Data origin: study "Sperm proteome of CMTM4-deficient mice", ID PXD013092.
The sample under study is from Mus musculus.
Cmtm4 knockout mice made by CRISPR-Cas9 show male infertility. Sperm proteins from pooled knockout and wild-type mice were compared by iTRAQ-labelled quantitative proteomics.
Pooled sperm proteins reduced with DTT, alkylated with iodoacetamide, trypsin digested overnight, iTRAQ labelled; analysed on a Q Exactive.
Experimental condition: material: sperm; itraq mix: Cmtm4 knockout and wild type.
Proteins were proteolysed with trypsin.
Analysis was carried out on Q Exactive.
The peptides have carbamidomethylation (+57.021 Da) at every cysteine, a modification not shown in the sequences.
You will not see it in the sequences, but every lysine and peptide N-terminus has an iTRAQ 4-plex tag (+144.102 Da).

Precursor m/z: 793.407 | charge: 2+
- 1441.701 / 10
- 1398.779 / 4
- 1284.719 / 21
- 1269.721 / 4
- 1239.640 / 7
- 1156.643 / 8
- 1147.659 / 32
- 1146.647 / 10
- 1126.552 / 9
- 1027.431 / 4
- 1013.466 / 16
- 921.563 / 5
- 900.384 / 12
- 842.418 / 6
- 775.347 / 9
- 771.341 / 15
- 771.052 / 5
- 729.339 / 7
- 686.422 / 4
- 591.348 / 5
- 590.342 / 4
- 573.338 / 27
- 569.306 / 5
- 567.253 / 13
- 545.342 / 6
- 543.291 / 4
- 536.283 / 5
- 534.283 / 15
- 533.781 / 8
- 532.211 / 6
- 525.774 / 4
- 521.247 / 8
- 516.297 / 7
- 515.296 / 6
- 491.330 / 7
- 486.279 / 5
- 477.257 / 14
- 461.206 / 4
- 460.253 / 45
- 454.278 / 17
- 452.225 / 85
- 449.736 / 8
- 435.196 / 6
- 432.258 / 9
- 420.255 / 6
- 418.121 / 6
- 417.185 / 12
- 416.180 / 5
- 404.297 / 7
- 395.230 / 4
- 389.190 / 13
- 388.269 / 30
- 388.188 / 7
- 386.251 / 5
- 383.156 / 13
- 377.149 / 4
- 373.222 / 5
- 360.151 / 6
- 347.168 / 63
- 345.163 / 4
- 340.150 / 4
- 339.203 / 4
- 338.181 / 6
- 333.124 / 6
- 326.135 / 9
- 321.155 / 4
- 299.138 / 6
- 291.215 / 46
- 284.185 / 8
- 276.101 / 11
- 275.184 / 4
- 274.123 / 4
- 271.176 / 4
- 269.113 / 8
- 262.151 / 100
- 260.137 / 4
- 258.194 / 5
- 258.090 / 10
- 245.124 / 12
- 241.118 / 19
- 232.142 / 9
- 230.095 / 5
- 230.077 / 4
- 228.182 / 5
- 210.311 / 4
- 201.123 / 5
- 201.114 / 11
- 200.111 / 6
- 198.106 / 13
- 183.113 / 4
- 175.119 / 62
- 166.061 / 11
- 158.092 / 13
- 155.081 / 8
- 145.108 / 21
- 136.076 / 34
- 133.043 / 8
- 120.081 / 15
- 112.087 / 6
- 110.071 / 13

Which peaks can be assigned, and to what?
112.087 [R-NH3 immonium], 120.081 [F immonium], 136.076 [Y immonium], 145.108 [cleaved tag], 158.092 [y1-NH3], 175.119 [y1], 232.142 [b1], 321.155 [y2-NH3], 338.181 [y2], 347.168 [b2], 432.258 [a3], 435.196 [y3-NH3], 452.225 [y3], 460.253 [b3], 545.342 [a4], 567.253 [y4], 573.338 [b4], 686.422 [b5], 771.341 [y6], 900.384 [y7], 1013.466 [y8], 1126.552 [y9], 1239.640 [y10]

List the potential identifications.
SDLLLEGFN[+0.9840]NYR
Est. probability: 0.99
Other possibilities: none close

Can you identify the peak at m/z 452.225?
m/z 452.225, ion y3, the last 3 residues (NYR), charge 1+.